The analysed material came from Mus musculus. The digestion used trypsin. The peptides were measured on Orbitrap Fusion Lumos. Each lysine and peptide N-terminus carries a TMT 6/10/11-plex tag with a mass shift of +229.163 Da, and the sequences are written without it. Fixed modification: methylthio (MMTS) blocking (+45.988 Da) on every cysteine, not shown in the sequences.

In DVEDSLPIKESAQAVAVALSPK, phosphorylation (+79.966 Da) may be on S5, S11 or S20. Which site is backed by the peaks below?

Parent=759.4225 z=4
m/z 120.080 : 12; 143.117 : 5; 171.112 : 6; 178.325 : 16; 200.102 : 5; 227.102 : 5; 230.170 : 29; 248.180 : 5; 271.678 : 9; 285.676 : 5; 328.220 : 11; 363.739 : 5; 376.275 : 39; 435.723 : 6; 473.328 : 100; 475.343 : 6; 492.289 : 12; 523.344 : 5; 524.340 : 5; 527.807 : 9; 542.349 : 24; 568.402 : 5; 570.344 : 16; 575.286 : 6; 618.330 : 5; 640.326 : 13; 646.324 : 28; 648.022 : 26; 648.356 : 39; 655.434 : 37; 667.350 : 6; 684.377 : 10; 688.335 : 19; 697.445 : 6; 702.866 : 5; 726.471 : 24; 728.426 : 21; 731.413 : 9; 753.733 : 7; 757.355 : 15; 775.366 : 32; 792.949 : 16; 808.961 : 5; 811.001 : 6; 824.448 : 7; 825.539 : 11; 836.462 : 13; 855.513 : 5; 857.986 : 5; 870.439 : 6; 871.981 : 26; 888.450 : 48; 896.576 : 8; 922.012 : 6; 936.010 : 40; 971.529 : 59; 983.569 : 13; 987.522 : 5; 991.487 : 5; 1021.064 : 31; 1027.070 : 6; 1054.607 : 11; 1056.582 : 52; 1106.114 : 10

Supporting ion data: b(13)(2+) at 936.010, b(14)(2+) at 971.529 and b(16)(2+) at 1056.582. Fit: S20, not S11. Compatible with b(6) at 888.450, b(14)(2+) at 971.529 and b(16)(2+) at 1056.582: S20. Not compatible: S5. The position is S20, as in DVEDSLPIKESAQAVAVALS(ph)PK.

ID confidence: confident, 99%
Assigned peaks:
* 376.28 = y(1)
* 473.33 = y(2)
* 640.33 = y(3)
* 824.45 = y(5)
* 688.34 = b(4)
* 775.37 = b(5)
* 888.45 = b(6)
* 728.43 = b(9)(2+)
* 792.95 = b(10)(2+)
* 836.46 = b(11)(2+)
* 871.98 = b(12)(2+)
* 936.01 = b(13)(2+)
* 971.53 = b(14)(2+)
* 1021.06 = b(15)(2+)
* 1056.58 = b(16)(2+)
* 1106.11 = b(17)(2+)
* 542.35 = y(3)-98
* 271.68 = y(3)-98(2+)
* 655.43 = y(4)-98
* 328.22 = y(4)-98(2+)
* 726.47 = y(5)-98
* 363.74 = y(5)-98(2+)
* 825.54 = y(6)-98
* 896.58 = y(7)-98
* 757.36 = b(5)-18
* 870.44 = b(6)-18
* 143.12 = int AV-28
* 171.11 = int AV
* 200.10 = int AQ
* 568.40 = int PIK
* 697.45 = int PIKE
* 855.51 = int PIKESA
* 230.17 = cleaved tag